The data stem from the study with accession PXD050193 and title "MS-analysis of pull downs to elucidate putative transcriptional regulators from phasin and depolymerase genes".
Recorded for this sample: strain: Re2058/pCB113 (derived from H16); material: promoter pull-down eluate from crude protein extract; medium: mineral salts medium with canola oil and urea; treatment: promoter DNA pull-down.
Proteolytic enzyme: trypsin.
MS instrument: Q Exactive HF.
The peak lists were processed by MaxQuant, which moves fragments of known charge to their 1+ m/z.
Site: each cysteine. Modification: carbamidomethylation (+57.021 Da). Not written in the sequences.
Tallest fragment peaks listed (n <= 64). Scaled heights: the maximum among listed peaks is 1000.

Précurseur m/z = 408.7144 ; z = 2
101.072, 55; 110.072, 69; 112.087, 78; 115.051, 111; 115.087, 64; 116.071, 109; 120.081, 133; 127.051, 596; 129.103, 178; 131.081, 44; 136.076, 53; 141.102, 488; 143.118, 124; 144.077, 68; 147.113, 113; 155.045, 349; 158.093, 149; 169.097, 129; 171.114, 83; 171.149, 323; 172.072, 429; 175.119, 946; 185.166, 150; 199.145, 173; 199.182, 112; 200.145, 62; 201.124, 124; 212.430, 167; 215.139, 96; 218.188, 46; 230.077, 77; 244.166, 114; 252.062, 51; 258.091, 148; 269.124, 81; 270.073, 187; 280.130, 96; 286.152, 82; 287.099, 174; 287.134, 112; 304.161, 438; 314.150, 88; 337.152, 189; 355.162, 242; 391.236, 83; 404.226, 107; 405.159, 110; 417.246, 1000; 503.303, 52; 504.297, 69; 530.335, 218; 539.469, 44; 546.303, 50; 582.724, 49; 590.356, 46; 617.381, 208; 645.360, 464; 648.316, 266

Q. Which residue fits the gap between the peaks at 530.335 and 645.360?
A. Peak-to-peak difference 115.025; matches aspartate (D), residue mass 115.027.

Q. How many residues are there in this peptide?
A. Peptide length = 7 residues.

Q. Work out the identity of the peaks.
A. {"175.119": "y1 +R", "304.161": "y2 +E", "417.246": "y3 +L", "530.335": "y4 +L", "645.360": "y5 +D", "172.072": "b2 +GN", "287.099": "b3 +D", "158.093": "y1-NH3", "286.152": "y2-H2O", "287.134": "y2-NH3", "155.045": "b2-NH3", "270.073": "b3-NH3", "144.077": "a2", "230.077": "int(ND)", "112.087": "imm R-NH3"}

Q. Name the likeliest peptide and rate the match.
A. GNDLLER
Confidence in the match: 99%
Alternative assignments: none

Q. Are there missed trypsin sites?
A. No, none.